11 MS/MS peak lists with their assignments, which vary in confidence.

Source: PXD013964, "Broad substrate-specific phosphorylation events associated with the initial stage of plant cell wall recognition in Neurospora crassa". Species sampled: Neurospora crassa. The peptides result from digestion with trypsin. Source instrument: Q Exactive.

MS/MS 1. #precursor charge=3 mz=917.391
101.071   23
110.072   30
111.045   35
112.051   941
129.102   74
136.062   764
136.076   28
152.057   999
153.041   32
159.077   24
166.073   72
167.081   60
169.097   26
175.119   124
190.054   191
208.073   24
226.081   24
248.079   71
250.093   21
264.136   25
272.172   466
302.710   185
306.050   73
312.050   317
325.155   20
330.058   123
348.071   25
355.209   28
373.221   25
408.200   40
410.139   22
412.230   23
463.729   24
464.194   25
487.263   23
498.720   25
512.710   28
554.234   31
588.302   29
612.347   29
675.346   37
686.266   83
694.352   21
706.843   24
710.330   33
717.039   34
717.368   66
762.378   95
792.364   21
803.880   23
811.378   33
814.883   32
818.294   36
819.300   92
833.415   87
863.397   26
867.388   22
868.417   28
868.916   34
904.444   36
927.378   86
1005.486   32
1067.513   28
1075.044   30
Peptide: (pyro)-QGRT(ph)PTGPS(ph)PPPANDETAASSTNPTR, fair / (pyro)-QGRT(ph)PT(ph)GPSPPPANDETAASSTNPTR, speculative
Peaks accounted for, taking the likeliest candidate: 101.071 -> imm Q; 175.119 -> y1; 355.209 -> y3-H2O; 373.221 -> y3; 408.200 -> b4-H3PO4; 464.194 -> b9-H3PO4 2+; 487.263 -> y4; 512.710 -> b10-H3PO4 2+; 588.302 -> y5; 675.346 -> y6; 686.266 -> b6-H2O; 762.378 -> y7; 814.883 -> y16 2+; 833.415 -> y8; 863.397 -> y17 2+; 904.444 -> y9; 927.378 -> b9-H3PO4; 1005.486 -> y10

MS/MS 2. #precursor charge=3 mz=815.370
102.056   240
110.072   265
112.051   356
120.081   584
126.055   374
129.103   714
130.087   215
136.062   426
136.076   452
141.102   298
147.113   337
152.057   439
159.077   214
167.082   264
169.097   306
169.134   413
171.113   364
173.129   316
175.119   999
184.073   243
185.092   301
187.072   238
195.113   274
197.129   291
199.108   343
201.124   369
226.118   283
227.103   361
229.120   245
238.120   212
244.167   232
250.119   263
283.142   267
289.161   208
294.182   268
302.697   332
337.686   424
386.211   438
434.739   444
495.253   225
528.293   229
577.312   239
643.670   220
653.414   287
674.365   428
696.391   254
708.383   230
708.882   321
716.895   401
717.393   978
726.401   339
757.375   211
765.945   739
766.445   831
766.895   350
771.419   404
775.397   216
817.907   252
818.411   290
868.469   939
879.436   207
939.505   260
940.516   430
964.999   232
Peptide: S(ph)PSVNTFSTVSSGGGMPPPPAAYR, tentative / SPS(ph)VNTFSTVSSGGGMPPPPAAYR, speculative / SPSVNTFSTVS(ph)SGGGMPPPPAAYR, speculative / SPSVNTFSTVSS(ph)GGGMPPPPAAYR, speculative
Peaks accounted for, taking the likeliest candidate: 120.081 -> imm F; 136.076 -> imm Y; 167.082 -> b2-H3PO4; 175.119 -> y1; 289.161 -> y5 2+; 337.686 -> y6 2+; 386.211 -> y7 2+; 434.739 -> y8 2+; 577.312 -> y5; 674.365 -> y6; 771.419 -> y7; 868.469 -> y8

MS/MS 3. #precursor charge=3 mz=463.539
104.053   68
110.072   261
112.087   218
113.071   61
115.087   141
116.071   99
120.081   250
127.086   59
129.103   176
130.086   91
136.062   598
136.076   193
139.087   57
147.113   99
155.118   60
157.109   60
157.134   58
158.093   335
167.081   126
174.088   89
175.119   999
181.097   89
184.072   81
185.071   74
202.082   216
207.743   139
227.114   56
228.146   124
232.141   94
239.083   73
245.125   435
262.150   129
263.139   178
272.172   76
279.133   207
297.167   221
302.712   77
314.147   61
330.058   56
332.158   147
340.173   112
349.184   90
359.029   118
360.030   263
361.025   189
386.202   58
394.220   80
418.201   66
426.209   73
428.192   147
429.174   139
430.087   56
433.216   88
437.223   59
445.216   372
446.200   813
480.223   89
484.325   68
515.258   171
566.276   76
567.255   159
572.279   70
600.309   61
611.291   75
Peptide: RAS(ph)EANISSSMR, good
Calculated mass: 1387.5915 Da
Peaks accounted for: 104.053 -> imm M; 112.087 -> imm R-NH3; 157.109 -> y1-H2O; 158.093 -> y1-NH3; 175.119 -> y1; 228.146 -> b2; 297.167 -> b3-H3PO4; 332.158 -> y6-NH3 2+; 386.202 -> ANIS internal; 426.209 -> b4-H3PO4; 433.216 -> y8 2+; 480.223 -> y4; 567.255 -> y5; 611.291 -> b6-H3PO4

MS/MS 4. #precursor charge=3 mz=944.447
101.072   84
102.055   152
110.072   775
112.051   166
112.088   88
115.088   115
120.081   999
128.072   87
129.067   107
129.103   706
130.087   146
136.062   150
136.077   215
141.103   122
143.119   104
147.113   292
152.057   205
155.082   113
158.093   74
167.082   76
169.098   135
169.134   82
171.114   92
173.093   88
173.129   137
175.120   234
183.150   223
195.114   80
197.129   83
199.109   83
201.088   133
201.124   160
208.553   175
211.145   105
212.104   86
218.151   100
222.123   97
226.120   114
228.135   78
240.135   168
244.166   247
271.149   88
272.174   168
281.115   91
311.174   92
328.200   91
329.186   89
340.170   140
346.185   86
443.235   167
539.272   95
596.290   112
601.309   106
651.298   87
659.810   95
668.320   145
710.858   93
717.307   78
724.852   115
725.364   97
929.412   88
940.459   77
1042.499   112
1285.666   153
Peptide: RNS(ph)GGTIGTNHNSGLPYTSAGNTHLPK, fair / RNSGGT(ph)IGTNHNSGLPYTSAGNTHLPK, speculative
Peaks accounted for, taking the likeliest candidate: 110.072 -> imm H; 112.088 -> imm R-NH3; 129.103 -> y1-H2O; 130.087 -> y1-NH3; 136.077 -> b2 2+; 147.113 -> y1; 244.166 -> y2; 271.149 -> b2; 340.170 -> b3-H3PO4; 539.272 -> b11-H3PO4 2+; 596.290 -> b12-H3PO4 2+; 668.320 -> b14-H3PO4 2+; 717.307 -> b14 2+; 724.852 -> b15-H3PO4 2+; 725.364 -> b8-H3PO4; 940.459 -> b10-H3PO4; 1285.666 -> y12

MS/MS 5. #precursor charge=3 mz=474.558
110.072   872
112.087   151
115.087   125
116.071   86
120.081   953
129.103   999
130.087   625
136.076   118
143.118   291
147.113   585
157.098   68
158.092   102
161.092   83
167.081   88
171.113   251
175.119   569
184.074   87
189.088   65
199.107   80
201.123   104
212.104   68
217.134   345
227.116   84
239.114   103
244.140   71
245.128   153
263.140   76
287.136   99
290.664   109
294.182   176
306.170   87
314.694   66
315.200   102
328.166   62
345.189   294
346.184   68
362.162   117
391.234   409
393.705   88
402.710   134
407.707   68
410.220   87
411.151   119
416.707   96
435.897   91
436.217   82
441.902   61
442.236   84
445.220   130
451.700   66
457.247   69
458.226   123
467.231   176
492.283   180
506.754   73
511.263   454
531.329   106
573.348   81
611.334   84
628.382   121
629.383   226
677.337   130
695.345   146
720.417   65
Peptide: TSRPS(ph)PSHTPFK, fair / TSRPSPS(ph)HTPFK, speculative
Peaks accounted for, taking the likeliest candidate: 110.072 -> imm H; 112.087 -> imm R-NH3; 120.081 -> imm F; 129.103 -> y1-H2O; 130.087 -> y1-NH3; 147.113 -> y1; 161.092 -> a2; 171.113 -> TP-CO internal; 189.088 -> b2; 199.107 -> TP internal; 217.134 -> PF-CO internal; 239.114 -> HT internal; 244.140 -> SR internal; 245.128 -> PF internal; 294.182 -> y2; 306.170 -> y5-H2O 2+; 328.166 -> b3-NH3; 345.189 -> b3; 391.234 -> y3; 416.707 -> b8-H3PO4 2+; 441.902 -> p-H3PO4 3+; 442.236 -> p-H3PO4 3+ isotope; 467.231 -> b9-H3PO4 2+; 492.283 -> y4; 511.263 -> b5-H3PO4; 611.334 -> y5-H2O; 695.345 -> b7-H3PO4

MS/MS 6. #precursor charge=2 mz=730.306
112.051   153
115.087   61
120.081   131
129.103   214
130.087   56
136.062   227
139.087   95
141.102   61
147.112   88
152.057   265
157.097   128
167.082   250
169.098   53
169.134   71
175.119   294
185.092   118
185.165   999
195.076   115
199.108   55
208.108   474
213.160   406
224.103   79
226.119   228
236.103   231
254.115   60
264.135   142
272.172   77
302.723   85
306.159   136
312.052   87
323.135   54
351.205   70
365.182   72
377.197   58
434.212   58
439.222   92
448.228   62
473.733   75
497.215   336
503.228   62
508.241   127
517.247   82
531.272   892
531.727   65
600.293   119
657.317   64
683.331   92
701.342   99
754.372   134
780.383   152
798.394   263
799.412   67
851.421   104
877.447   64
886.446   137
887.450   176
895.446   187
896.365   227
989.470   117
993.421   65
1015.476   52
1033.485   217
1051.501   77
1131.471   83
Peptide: VLSS(ph)PPTS(ph)PGAMR, good
Calculated mass: 1458.5979 Da
Peaks accounted for: 175.119 -> y1; 185.165 -> a2; 199.108 -> PT internal; 213.160 -> b2; 226.119 -> PGA internal; 306.159 -> y2; 377.197 -> y3; 448.228 -> y9-H3PO4 2+; 497.215 -> y9 2+; 531.272 -> y5; 531.727 -> y10-H3PO4 2+; 600.293 -> y6-H3PO4; 701.342 -> y7-H3PO4; 798.394 -> y8-H3PO4; 895.446 -> y9-H3PO4; 896.365 -> y8; 993.421 -> y9

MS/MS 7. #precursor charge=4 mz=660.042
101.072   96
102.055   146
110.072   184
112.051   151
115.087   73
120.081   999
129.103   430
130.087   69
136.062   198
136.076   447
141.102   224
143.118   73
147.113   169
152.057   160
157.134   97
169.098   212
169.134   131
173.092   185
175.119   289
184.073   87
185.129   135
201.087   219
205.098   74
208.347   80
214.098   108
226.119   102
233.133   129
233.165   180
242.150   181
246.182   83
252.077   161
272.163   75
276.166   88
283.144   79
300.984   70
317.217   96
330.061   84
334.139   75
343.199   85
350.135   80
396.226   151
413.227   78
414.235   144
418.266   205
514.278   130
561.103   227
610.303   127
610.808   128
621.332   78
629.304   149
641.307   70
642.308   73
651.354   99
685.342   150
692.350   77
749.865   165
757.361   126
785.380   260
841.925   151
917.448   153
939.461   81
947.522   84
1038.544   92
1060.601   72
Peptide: IFGEYFGSPASTDEVS(ph)LQDTHTR, fair / IFGEYFGS(ph)PASTDEVSLQDTHTR, speculative
Peaks accounted for, taking the likeliest candidate: 101.072 -> imm Q; 102.055 -> imm E; 110.072 -> imm H; 120.081 -> imm F; 136.076 -> imm Y; 175.119 -> y1; 233.165 -> a2; 276.166 -> y2; 334.139 -> FGE internal; 350.135 -> GEY internal; 413.227 -> y3; 514.278 -> y4; 629.304 -> y5; 757.361 -> b6; 939.461 -> y8-H3PO4; 1038.544 -> y9-H3PO4

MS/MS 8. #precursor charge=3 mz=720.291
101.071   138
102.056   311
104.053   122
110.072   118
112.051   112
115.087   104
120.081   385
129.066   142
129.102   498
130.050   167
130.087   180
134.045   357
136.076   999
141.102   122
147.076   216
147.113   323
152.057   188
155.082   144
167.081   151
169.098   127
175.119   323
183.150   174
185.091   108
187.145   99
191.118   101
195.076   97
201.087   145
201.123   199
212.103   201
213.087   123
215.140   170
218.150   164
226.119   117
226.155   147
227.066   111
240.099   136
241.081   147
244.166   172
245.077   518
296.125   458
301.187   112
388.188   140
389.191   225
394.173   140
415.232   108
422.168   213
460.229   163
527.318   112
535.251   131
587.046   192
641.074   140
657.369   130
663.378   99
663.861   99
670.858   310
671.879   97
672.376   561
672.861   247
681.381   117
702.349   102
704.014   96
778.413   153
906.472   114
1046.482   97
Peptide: NNS(ph)IT(ph)PGMYDGASYLNGPK, tentative / NNSIT(ph)PGMY(ph)DGASYLNGPK, speculative / NNS(ph)ITPGMY(ph)DGASYLNGPK, speculative
Peaks accounted for, taking the likeliest candidate: 104.053 -> imm M; 129.102 -> y1-H2O; 130.087 -> y1-NH3; 136.076 -> imm Y; 147.113 -> y1; 226.155 -> y2-H2O; 244.166 -> y2; 301.187 -> y3; 415.232 -> y4; 778.413 -> y7; 906.472 -> y9

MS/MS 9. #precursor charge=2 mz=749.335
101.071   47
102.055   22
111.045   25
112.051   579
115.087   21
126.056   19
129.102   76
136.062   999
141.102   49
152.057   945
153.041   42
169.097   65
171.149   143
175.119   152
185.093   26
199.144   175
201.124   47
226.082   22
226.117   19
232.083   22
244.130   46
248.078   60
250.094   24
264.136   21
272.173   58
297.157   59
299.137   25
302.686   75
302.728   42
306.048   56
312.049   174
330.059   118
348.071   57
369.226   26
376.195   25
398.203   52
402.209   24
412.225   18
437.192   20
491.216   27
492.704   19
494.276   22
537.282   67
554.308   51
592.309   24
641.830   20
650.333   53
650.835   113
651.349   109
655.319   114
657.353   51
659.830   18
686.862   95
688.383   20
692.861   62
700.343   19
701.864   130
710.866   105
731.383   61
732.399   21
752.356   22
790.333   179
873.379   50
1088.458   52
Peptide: VVISQT(ph)PSDDNSR, good
Calculated mass: 1496.6508 Da
Peaks accounted for: 101.071 -> imm Q; 171.149 -> a2; 175.119 -> y1; 199.144 -> b2; 376.195 -> y3; 437.192 -> y8-H3PO4 2+; 491.216 -> y4; 700.343 -> p-H3PO4 2+; 790.333 -> y7; 1088.458 -> y10-H3PO4

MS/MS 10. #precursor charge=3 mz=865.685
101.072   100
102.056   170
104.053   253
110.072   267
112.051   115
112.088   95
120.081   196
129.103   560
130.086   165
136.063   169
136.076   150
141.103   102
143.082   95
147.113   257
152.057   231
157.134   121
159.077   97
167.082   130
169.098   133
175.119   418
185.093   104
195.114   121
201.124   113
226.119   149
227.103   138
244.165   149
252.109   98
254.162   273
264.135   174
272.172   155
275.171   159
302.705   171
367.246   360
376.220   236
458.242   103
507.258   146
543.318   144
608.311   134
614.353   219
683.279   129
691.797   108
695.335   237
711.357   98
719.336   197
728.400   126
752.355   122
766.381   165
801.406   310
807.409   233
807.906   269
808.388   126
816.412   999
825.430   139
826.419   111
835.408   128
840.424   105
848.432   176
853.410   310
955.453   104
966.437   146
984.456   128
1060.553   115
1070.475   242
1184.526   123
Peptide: RPLPSSSDDDNES(ph)MMSASTMTGAK, firm
Calculated mass: 2594.0336 Da
Peaks accounted for: 102.056 -> imm E; 104.053 -> imm M; 112.088 -> imm R-NH3; 129.103 -> y1-H2O; 130.086 -> y1-NH3; 147.113 -> y1; 175.119 -> b3-H2O 2+; 201.124 -> y2-NH3; 254.162 -> b2; 275.171 -> y3; 367.246 -> b3; 376.220 -> y4; 507.258 -> y5; 608.311 -> y6; 691.797 -> b13-H3PO4 2+; 695.335 -> y7; 766.381 -> y8; 835.408 -> y9-H2O; 840.424 -> b8; 853.410 -> y9; 955.453 -> b9; 966.437 -> y10-H2O; 984.456 -> y10; 1070.475 -> b10; 1184.526 -> b11

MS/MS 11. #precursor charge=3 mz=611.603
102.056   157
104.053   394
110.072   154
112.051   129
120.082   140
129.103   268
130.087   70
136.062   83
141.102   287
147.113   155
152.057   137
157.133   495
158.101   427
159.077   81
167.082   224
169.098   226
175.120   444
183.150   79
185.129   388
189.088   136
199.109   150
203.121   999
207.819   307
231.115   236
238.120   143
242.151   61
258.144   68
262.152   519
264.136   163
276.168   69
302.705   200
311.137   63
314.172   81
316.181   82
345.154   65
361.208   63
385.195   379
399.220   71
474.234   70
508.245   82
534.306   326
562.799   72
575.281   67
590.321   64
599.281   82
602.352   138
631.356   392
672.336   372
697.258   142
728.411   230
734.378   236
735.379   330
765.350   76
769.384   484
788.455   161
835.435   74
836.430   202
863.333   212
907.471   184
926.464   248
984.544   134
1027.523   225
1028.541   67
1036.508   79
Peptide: MVSTGTMTES(ph)PPPVYR, firm
Calculated mass: 1831.7886 Da
Peaks accounted for: 102.056 -> imm E; 104.053 -> imm M; 175.120 -> y1; 203.121 -> a2; 231.115 -> b2; 316.181 -> y5 2+; 399.220 -> y7-H3PO4 2+; 534.306 -> y4; 631.356 -> y5; 728.411 -> y6; 926.464 -> y8-H3PO4; 1027.523 -> y9-H3PO4